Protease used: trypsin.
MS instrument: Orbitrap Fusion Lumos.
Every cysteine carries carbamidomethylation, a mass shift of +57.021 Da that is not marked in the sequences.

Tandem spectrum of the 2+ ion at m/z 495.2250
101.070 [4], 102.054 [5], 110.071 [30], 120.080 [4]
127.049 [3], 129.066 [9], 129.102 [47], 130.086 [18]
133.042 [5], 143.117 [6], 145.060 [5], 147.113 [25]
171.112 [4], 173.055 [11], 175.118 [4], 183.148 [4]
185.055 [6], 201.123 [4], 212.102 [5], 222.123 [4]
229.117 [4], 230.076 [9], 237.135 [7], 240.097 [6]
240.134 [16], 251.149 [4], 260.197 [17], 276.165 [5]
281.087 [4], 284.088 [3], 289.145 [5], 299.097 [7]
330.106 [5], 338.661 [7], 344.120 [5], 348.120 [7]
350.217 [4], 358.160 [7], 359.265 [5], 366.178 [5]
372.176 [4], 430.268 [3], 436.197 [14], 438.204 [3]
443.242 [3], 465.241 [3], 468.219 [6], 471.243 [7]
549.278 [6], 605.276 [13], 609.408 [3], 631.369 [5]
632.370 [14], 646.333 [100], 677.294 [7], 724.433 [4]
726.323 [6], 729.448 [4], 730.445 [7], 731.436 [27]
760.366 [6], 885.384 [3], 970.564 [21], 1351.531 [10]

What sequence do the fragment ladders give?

The 2+ precursor ion, m/z 495.2250, has neutral mass 988.435 Da.

y series, C-terminal end first, starting from the mass of water plus a proton (19.018):
y1 175.118: +156.100 = R
y2 276.165: +101.047 = T
y3 436.197: +160.032 = C(+57.02)
y4 549.278: +113.081 = L/I
y5 646.333: +97.055 = P
y6 760.366: +114.033 = N
Whole peptide (MH+) minus the last y ion: 229.08 = a gap, perhaps D + N

b series, read from the N-terminus, beginning at a proton (1.007):
b2 173.055: +172.048 = a gap, perhaps D + G
b3 230.076: +57.021 = G
b4 344.120: +114.044 = N

Result: [172.048 Da]GNPLCTR, incomplete where a mass is shown. Read L as L or I.

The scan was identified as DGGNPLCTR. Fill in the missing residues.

172.048 = DG (calculated 172.048)
Whole peptide: calculated 988.440 Da, measured 988.435.

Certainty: 99%
Assignments:
* 133.042 = Imm-C(cam)
* 145.060 = a2
* 173.055 = b2
* 175.118 = y1
* 230.076 = b3
* 276.165 = y2
* 344.120 = b4
* 372.176 = y6-NH3++
* 436.197 = y3
* 549.278 = y4
* 646.333 = y5
* 760.366 = y6